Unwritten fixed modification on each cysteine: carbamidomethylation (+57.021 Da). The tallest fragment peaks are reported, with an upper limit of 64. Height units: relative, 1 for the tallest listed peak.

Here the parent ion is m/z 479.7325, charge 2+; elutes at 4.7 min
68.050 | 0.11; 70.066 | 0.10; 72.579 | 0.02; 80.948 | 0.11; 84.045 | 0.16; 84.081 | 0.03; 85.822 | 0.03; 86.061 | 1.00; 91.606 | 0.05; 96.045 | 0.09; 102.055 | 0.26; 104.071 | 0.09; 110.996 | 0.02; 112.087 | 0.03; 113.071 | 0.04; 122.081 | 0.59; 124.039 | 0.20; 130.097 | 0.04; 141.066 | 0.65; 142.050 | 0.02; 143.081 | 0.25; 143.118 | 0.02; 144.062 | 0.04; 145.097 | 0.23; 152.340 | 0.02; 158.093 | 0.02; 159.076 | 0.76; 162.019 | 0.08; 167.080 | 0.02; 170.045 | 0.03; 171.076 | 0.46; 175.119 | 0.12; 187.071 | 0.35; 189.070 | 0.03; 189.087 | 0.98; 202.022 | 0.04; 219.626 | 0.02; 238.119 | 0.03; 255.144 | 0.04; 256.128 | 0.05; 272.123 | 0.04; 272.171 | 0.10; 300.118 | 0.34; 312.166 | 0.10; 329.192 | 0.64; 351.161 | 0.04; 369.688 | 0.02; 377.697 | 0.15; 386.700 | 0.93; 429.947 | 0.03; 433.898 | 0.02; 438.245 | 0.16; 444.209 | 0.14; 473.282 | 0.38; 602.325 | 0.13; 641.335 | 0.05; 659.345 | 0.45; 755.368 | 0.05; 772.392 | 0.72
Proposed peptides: none found

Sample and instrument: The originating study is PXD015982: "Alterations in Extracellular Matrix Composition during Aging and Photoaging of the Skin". The origin of the sample is Homo sapiens. Sample details: material: skin, hip; extract: insoluble ECM fraction (CNBr digest). The protein sample was treated with trypsin for digestion. The instrument was LTQ Orbitrap Velos, and the fragmentation method was HCD.